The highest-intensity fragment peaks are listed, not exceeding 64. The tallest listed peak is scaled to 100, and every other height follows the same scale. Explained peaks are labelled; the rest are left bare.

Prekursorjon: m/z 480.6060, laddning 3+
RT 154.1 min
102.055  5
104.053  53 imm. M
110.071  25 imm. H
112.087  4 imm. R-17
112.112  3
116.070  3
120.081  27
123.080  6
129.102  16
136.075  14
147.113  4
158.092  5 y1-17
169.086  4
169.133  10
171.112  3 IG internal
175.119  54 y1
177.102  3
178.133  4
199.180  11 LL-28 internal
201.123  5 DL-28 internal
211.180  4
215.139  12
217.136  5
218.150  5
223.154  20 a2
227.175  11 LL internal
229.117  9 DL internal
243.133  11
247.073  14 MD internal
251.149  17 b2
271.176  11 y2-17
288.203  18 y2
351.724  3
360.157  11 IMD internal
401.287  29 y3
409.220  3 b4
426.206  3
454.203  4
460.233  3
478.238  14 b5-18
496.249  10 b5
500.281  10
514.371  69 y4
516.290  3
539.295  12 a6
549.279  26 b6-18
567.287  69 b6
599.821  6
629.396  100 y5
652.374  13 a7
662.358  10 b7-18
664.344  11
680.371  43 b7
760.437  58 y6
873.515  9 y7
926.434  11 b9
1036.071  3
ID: HIGTSAIMDLLLR [uncertain] / HIGTSALMDLLLR [uncertain]
Leucine and isoleucine cannot be told apart here.
Observed mass: 1438.796 Da

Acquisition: Species sampled: Mus musculus. Sample conditions: material: whole brain lysate immunoprecipitate; treatment: anti-Gαo IP, GDP; dose: 100 µM nucleotide; extract: gel plug in-gel tryptic digest. Peptides were generated by digestion with trypsin. The measurements were made on Q Exactive Plus.